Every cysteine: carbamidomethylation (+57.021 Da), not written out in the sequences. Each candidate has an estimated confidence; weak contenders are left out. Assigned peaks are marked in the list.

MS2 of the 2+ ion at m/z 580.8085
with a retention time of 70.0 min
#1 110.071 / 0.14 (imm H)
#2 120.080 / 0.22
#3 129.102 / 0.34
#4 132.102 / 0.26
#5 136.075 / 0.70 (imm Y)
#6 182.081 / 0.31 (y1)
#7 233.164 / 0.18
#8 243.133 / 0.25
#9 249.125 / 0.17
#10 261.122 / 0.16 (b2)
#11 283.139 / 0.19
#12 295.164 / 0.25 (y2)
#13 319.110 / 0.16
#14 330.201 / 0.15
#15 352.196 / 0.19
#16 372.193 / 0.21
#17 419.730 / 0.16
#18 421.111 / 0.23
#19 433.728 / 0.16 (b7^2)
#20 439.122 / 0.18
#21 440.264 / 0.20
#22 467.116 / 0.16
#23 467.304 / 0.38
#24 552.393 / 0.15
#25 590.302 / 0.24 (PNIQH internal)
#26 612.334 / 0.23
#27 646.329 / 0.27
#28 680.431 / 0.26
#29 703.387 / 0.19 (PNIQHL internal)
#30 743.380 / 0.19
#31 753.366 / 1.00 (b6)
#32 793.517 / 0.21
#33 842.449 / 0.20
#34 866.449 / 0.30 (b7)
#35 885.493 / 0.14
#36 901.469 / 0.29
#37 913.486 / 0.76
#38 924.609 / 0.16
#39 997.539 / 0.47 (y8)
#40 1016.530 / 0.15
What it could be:
* YPNIQHLLY | 99%
Modifications: none; Calculated monoisotopic mass: 1159.6026 Da; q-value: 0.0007; From protein: Protein patched homolog 1 (PTCH1, Q13635)

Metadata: Conditions of this sample: organism: Homo sapiens infected with Mycobacterium bovis BCG; strain: THP-1; material: macrophage-like cells (PMA-differentiated); treatment: infection with BCG-GFP; extract: HLA class I-bound peptides (W6/32 immunoprecipitation); fraction: pooled odd HPLC fractions. Undigested sample; no protease applied. The mass spectrometer used for acquisition was Orbitrap Fusion Lumos.